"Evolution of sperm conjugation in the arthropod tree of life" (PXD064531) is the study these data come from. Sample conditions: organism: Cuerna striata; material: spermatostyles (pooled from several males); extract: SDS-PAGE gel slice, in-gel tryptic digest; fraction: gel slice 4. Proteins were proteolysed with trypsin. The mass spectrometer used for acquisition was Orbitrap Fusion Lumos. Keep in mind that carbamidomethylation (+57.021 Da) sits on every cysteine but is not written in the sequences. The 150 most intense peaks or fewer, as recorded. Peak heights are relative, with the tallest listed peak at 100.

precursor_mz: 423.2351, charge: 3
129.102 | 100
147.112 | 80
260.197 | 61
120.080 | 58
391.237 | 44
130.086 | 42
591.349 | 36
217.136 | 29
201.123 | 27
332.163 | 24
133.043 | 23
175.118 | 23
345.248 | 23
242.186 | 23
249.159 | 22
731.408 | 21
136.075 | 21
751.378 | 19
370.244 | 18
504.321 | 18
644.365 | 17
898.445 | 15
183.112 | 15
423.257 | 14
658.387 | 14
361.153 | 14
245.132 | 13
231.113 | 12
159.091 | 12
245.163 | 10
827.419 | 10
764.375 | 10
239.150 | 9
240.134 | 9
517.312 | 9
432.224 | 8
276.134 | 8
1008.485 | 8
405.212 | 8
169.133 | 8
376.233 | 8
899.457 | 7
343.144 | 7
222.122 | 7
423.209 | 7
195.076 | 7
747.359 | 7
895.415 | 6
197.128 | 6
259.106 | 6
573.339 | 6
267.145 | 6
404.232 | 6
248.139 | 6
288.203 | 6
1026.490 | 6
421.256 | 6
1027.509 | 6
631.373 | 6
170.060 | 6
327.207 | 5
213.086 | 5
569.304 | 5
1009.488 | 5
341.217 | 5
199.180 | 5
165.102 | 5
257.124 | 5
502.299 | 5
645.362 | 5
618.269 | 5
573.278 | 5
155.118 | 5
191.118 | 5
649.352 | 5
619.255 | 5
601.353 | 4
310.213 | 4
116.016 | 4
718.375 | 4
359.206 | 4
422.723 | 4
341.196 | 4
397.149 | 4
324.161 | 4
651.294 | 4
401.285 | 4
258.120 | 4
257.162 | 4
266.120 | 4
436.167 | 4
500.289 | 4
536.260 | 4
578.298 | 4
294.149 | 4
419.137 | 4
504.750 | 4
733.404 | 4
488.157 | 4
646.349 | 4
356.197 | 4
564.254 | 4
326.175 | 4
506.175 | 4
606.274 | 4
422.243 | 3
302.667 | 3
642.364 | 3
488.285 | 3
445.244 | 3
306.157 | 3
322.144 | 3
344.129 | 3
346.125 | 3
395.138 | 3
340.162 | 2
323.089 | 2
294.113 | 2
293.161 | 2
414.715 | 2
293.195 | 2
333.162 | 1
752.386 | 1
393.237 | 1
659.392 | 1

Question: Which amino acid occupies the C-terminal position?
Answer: Lysine (K)

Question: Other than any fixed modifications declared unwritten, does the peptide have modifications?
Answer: None to report.

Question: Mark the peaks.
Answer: y(1) 147.112 | y(2) 260.197 | y(3) 391.237 | y(4) 504.321 | y(5) 591.349 | y(6) 751.378 | y(7) 898.445 | b(2) 242.186 | b(3) 370.244 | b(4) 517.312 | b(6) 764.375 | b(8) 1008.485 | b(8) 2+ 504.750 | y(1)-H2O 129.102 | y(1)-NH3 130.086 | y(5)-H2O 573.339 | b(4)-NH3 500.289 | int(SLM) 332.163 | int(CSL-H2O) 343.144 | int(CSL) 361.153 | int(FCS) 395.138 | int(QFC) 436.167 | int(SLML) 445.244 | imm(F) 120.080 | imm(C(cam)) 133.043 | y(6) M+1 752.386 | b(8) M+1 1009.488

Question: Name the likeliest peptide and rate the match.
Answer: LKQFCSLMLK, 0.99

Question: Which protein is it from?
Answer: Uncharacterized protein (g.21578, A0A1B6FDN6, Cuerna arida), residues 218 to 227; number of other genes with the same peptide: 4.